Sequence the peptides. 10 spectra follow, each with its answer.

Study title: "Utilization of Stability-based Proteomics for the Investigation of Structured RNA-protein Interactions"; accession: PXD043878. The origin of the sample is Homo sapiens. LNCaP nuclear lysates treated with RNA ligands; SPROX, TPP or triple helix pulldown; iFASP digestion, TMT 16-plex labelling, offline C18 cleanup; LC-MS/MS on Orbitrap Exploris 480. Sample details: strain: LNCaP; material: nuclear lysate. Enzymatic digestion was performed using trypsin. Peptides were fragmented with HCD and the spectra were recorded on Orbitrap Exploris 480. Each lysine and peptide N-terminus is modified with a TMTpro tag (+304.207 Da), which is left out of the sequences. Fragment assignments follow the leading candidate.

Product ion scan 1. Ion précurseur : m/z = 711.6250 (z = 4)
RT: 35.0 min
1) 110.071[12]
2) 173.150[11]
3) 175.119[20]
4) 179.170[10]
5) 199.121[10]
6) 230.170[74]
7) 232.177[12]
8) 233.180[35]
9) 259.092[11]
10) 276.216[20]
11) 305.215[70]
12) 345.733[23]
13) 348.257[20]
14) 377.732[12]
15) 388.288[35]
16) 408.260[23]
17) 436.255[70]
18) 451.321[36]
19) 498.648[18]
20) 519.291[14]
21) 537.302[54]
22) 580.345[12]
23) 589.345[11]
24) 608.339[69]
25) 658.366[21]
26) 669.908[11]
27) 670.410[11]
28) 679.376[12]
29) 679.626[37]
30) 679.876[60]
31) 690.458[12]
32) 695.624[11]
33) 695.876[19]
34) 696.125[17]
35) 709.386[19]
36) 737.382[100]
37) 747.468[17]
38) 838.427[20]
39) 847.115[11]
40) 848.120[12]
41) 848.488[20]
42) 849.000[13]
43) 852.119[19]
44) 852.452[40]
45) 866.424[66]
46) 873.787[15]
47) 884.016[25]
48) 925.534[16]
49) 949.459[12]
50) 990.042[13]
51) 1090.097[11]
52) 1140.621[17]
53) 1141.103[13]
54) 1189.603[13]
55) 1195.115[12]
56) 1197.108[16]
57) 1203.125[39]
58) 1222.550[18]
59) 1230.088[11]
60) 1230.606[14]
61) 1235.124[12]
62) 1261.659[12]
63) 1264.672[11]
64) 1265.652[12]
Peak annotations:
- 305.215: whole tag
- 345.733: y3-CH4SO^2+
- 377.732: y3^2+
- 408.260: a1
- 436.255: b1
- 451.321: y1
- 519.291: b2-H2O
- 537.302: b2
- 580.345: a3
- 608.339: b3
- 690.458: y3-CH4SO
- 695.624: parent-CH4SO^4+
- 695.876: parent-CH4SO^4+ iso1
- 696.125: parent-CH4SO^4+ iso2
- 709.386: a4
- 737.382: b4
- 838.427: a5
- 866.424: b5
- 949.459: b6-CH4SO
- 1222.550: b9-CH4SO
Best hit: MTAEEM(ox)ASDELKEM(ox)RK
Estimated confidence: very likely

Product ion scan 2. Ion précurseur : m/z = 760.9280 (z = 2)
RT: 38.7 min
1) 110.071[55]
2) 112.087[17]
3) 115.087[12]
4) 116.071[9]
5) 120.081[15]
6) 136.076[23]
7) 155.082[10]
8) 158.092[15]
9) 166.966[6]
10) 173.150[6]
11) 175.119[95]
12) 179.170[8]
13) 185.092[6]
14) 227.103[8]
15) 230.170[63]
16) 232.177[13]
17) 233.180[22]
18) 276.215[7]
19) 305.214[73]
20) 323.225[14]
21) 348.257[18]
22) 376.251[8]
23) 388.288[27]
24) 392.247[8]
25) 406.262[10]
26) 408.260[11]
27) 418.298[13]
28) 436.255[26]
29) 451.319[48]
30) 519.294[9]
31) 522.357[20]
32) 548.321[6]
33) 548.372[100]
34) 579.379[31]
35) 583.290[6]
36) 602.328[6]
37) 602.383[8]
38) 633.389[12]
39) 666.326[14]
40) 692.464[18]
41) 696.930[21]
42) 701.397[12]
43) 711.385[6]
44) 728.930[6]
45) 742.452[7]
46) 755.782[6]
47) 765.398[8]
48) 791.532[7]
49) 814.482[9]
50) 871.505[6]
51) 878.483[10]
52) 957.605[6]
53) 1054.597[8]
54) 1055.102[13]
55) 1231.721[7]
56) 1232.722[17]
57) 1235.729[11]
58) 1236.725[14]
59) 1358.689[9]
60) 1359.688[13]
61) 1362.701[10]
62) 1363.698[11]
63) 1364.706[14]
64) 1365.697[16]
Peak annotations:
- 305.214: whole tag
- 408.260: a1
- 436.255: b1
- 451.319: y1
- 519.294: b2-CH4SO
- 522.357: y2
- 579.379: y3
- 583.290: b2
- 666.326: b3-CH4SO
- 692.464: y4
- 728.930: parent-CH4SO^2+
- 765.398: b4-CH4SO
- 791.532: y5
- 878.483: b5-CH4SO
Best hit: MM(ox)M(ox)VLGAK
Estimated confidence: very likely

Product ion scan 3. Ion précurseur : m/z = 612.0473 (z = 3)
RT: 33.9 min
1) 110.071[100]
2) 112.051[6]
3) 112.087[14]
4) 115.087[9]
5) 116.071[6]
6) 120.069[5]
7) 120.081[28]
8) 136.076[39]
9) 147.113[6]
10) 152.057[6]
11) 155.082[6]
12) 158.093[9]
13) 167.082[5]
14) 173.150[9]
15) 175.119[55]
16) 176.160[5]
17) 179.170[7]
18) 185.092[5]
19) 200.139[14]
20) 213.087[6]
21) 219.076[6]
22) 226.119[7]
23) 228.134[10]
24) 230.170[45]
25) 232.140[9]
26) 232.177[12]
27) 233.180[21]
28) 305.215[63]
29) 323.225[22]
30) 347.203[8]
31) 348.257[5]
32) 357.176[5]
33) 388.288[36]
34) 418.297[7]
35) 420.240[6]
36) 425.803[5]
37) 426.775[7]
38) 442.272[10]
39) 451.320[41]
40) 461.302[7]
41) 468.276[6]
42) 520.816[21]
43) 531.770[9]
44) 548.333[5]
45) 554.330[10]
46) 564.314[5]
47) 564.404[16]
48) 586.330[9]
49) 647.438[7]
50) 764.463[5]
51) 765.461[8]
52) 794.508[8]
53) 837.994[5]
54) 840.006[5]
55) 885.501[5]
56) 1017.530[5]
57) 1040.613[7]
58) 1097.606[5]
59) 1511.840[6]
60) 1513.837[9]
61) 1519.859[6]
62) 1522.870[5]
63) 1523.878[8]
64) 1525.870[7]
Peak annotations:
- 305.215: whole tag
- 451.320: y1
- 520.816: b4^2+
- 564.404: y2
- 586.330: b5^2+
- 794.508: y4
- 1040.613: b4
- 1097.606: y7
Best hit: KTSDMVLK
Estimated confidence: very likely

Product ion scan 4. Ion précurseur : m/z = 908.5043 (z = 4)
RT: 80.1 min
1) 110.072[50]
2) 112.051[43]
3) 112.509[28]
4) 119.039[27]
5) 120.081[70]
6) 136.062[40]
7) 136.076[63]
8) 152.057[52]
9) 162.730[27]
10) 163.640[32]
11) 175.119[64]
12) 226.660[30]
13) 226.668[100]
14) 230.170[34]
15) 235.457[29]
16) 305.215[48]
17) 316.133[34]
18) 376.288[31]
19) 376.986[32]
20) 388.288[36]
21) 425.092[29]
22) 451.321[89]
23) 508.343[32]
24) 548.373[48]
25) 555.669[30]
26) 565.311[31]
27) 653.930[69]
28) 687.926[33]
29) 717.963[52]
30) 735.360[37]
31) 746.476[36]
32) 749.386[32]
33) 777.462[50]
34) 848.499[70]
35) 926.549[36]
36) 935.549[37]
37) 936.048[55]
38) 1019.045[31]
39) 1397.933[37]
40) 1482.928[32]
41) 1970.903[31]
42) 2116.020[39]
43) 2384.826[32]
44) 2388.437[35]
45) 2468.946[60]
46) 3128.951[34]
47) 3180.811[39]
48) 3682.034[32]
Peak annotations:
- 136.076: Y immonium
- 175.119: y1
- 305.215: whole tag
- 316.133: int. PM(ox)A
- 565.311: y5
- 653.930: b6^2+
- 717.963: b7^2+
- 746.476: b8^2+
- 777.462: y7
- 848.499: y8
- 926.549: b11-H2O^2+
- 935.549: b11^2+
- 936.048: b11^2+ iso1
Best hit: LTELLKQGQYSPM(ox)AIEEQVAVIYAGVR
Estimated confidence: very likely

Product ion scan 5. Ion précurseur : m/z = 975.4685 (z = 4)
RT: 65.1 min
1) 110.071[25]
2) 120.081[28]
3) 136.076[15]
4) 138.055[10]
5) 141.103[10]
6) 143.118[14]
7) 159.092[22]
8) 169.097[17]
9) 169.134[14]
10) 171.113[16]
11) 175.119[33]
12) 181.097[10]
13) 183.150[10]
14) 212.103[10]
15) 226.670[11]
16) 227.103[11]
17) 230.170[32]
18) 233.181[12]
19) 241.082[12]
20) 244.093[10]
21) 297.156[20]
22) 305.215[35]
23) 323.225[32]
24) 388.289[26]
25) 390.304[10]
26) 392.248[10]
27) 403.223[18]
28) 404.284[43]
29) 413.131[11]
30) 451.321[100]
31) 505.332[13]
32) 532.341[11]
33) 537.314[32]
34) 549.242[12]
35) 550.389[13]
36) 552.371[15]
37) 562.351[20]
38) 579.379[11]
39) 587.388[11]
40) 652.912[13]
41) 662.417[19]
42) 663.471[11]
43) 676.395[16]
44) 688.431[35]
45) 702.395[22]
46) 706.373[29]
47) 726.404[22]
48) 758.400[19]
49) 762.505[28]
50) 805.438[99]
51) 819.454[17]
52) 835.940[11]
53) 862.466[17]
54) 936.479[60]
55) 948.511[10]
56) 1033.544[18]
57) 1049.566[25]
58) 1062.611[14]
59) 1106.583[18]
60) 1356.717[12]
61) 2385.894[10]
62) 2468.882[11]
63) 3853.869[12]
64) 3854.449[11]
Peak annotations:
- 110.071: H immonium
- 120.081: F immonium
- 297.156: int. PAQ
- 305.215: whole tag
- 404.284: b1
- 451.321: y1
- 505.332: b2
- 549.242: int. PAQHD
- 562.351: b3
- 579.379: y2
- 662.417: y3-CH4SO
- 676.395: b4
- 726.404: y10-CH4SO^2+
- 758.400: y10^2+
- 805.438: b5
- 936.479: b6
- 1049.566: b7
- 1106.583: b8
Best hit: VTGNEMLGLEEGDLEDDFDPAQHDQLM(ox)QK
Estimated confidence: very likely

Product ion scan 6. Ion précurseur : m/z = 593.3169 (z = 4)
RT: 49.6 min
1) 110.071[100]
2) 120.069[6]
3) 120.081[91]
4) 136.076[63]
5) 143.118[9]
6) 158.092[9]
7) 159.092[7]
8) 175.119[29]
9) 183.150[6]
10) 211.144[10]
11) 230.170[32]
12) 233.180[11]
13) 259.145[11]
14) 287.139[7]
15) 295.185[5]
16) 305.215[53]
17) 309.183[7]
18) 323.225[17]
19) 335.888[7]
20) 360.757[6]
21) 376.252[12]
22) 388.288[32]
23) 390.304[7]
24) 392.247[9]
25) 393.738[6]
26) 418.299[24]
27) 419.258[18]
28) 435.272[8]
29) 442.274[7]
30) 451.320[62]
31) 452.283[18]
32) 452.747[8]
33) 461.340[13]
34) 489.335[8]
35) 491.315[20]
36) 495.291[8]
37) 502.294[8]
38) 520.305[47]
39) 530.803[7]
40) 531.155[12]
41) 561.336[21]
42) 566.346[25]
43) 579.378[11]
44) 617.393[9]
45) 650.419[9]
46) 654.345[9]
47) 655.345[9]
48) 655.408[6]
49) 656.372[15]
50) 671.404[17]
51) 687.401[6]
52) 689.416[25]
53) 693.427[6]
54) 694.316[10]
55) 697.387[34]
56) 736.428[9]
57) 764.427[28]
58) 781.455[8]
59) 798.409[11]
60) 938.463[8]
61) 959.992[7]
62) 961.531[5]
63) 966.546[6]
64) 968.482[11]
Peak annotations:
- 120.081: F immonium
- 136.076: Y immonium
- 305.215: whole tag
- 335.888: y5^3+
- 360.757: y3^2+
- 451.320: y1
- 452.283: b1
- 656.372: b3
- 959.992: y13^2+
Best hit: FFGYCNDVDRELRK
Estimated confidence: very likely

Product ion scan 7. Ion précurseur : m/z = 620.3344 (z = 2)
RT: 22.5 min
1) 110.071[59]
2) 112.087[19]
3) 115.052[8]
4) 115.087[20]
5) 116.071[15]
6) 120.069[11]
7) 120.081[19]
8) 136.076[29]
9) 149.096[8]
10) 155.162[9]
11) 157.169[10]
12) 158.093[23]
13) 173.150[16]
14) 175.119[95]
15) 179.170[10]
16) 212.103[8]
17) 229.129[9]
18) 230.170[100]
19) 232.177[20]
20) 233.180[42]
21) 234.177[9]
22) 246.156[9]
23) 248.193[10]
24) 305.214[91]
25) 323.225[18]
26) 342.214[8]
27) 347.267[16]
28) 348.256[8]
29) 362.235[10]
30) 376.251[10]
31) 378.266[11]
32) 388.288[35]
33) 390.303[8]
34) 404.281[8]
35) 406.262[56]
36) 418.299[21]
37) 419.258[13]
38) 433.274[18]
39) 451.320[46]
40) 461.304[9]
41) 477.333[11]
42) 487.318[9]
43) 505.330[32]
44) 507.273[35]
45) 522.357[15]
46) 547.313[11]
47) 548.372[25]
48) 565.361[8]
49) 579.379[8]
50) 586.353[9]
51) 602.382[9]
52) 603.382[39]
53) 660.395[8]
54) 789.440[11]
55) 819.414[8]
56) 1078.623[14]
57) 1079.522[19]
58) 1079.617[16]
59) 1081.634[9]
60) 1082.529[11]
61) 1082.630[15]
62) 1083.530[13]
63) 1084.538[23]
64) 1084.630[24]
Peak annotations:
- 112.087: R-NH3 immonium
- 120.081: F immonium
- 158.093: y1-NH3
- 175.119: y1
- 305.214: whole tag
- 433.274: b1
- 819.414: b4
Best hit: QQEEVFR
Estimated confidence: very likely

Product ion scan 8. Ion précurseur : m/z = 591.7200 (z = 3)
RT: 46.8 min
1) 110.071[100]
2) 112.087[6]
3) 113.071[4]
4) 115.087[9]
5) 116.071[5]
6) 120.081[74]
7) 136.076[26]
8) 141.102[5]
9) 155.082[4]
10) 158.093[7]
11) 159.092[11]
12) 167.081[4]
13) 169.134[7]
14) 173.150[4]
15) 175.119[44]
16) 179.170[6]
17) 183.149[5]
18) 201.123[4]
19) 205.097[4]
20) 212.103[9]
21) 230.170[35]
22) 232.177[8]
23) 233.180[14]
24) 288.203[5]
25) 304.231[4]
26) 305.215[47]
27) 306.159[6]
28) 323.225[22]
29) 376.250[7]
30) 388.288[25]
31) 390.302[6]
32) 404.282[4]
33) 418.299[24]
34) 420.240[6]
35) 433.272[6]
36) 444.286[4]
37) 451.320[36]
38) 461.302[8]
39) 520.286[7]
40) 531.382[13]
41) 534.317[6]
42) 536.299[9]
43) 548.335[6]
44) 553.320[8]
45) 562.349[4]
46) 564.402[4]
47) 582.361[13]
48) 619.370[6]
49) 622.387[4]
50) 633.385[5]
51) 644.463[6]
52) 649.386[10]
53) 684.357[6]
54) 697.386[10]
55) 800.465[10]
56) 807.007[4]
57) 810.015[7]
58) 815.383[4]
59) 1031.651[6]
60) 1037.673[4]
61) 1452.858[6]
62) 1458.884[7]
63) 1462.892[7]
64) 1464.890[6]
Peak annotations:
- 305.215: whole tag
- 390.302: a1
- 418.299: b1
- 451.320: y1
- 531.382: b2
- 582.361: y2
- 644.463: b3
- 697.386: y3
Best hit: LLLKDMK
Estimated confidence: very likely

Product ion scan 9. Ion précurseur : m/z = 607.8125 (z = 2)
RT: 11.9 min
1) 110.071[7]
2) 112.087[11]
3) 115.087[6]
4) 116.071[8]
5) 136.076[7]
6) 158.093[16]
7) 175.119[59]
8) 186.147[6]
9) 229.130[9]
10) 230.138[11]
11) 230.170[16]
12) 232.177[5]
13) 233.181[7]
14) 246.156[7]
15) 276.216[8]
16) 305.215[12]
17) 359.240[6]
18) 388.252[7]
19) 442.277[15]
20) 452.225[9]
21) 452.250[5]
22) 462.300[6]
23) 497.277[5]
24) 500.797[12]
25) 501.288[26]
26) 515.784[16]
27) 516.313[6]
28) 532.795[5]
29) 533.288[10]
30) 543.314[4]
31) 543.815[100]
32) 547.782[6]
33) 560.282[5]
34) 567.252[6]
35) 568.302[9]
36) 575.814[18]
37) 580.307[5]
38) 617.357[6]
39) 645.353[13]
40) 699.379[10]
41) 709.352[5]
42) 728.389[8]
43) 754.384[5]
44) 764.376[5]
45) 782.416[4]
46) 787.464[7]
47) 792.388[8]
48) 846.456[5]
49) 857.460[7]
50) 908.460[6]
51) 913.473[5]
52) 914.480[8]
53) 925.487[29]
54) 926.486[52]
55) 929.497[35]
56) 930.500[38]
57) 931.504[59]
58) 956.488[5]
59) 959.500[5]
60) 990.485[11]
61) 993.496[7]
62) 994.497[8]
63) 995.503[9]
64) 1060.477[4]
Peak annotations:
- 112.087: R-NH3 immonium
- 158.093: y1-NH3
- 175.119: y1
- 229.130: y2-NH3
- 246.156: y2
- 305.215: whole tag
- 359.240: y3
- 442.277: y4-CH4SO
- 452.250: b1
- 516.313: b2-CH4SO
- 575.814: parent-CH4SO^2+
- 580.307: b2
- 645.353: b3-CH4SO
- 699.379: y6-CH4SO
- 709.352: b3
- 792.388: b4-CH4SO
Best hit: M(ox)QEM(ox)IAR
Estimated confidence: very likely

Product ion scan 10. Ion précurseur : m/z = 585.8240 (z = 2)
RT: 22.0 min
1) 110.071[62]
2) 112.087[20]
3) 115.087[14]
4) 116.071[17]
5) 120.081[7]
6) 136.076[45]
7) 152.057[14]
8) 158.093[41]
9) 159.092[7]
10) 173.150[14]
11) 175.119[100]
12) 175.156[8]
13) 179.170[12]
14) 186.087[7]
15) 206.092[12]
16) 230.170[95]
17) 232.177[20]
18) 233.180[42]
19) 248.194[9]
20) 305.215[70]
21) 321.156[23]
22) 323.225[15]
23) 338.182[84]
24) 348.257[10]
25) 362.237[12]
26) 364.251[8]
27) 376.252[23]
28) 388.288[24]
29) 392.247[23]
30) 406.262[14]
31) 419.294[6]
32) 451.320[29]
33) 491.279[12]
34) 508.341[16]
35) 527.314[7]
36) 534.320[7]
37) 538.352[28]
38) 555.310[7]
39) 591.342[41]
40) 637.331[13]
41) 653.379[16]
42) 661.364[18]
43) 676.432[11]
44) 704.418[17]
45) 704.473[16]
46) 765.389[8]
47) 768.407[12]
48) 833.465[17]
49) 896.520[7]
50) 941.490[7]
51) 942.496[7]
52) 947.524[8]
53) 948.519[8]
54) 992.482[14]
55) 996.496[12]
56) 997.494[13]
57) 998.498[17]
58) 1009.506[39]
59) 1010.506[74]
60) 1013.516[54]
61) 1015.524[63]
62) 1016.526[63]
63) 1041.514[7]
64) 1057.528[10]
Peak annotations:
- 112.087: R-NH3 immonium
- 136.076: Y immonium
- 158.093: y1-NH3
- 175.119: y1
- 305.215: whole tag
- 321.156: y2-NH3
- 338.182: y2
- 406.262: b1
- 534.320: b2
- 591.342: b3
- 637.331: y5
- 765.389: y6
- 833.465: b5
Best hit: TQGLEYR
Estimated confidence: near certain